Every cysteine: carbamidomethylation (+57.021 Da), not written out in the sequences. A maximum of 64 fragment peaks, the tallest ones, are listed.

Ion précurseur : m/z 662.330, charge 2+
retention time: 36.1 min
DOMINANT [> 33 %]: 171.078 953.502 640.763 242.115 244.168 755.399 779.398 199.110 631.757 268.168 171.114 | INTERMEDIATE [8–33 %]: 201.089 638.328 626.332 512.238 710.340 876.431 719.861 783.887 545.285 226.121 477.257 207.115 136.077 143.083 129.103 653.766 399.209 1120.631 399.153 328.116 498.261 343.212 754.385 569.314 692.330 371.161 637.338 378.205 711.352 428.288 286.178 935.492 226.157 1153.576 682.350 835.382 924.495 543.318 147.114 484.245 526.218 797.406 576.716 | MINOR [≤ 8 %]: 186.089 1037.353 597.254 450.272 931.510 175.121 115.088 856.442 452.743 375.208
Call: [+42.0106]-QAEPTPDDALPK 0.99
Modified residues: acetylation on the N-terminus
Elemental formula: C57H90N14O22
Bond coverage: 9 of 11
Protein: Protein VAC14 homolog (VAC14, Q08AM6)
Location: 348-359
Residues whose order the peaks leave open: P6-D7, A9-L10
Fragment ions: y1+ at 147.11 | y2+ at 244.17 | y4+ at 428.29 | y5+ at 543.32 | y7+ at 755.40 | y7++ at 378.21 | y8+ at 856.44 | y9+ at 953.50 | y9++ at 477.26 | y11+ at 1153.58 | b1+ at 171.08 | b2+ at 242.12 | b3+ at 371.16 | y1-H2O+ at 129.10 | y2-H2O+ at 226.16 | y9-H2O+ at 935.49 | a1+ at 143.08 | int(PDD) at 328.12 | int(PDDA) at 399.15 | int(PDDAL) at 512.24 | int(PTPDD) at 526.22 | int(PTPDDA) at 597.25

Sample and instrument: The biological material was derived from Homo sapiens. Proteins were digested with trypsin. Fragmentation method: HCD.